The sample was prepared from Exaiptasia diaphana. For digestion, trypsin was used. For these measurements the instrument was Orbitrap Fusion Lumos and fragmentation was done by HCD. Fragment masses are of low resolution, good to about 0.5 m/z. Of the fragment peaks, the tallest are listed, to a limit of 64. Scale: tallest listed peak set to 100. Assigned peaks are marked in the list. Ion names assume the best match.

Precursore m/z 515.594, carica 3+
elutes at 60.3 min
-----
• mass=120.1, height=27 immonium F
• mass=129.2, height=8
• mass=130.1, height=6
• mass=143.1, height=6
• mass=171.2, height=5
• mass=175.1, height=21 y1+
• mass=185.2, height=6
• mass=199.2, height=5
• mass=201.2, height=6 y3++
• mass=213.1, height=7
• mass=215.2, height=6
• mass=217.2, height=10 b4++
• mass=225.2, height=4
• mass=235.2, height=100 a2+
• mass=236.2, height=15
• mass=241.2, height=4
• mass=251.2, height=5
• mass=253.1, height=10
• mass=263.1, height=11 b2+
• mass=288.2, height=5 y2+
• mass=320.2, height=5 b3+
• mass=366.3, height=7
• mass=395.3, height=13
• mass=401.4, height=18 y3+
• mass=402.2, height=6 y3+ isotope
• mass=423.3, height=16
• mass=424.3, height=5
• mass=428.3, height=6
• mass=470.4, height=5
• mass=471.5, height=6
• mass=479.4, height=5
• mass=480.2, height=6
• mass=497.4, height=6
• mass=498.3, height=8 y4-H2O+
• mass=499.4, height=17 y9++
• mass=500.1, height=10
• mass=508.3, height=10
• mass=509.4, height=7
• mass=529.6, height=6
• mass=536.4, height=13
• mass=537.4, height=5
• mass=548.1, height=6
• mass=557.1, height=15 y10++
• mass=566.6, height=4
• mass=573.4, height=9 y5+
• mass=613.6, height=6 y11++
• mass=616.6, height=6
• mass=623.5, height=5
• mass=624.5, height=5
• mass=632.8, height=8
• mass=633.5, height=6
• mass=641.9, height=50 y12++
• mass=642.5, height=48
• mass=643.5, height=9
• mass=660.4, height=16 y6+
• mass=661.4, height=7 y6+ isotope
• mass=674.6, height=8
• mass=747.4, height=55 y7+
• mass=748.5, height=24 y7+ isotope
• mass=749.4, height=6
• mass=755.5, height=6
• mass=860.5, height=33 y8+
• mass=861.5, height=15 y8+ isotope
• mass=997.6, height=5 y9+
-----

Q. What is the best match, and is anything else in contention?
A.
#1 DFGLDHLSSGDLLR	firm

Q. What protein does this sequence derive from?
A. GTP:AMP phosphotransferase, mitochondrial (A0A913YCP1), residues 18 to 31; the same sequence is also encoded elsewhere (other genes: 1).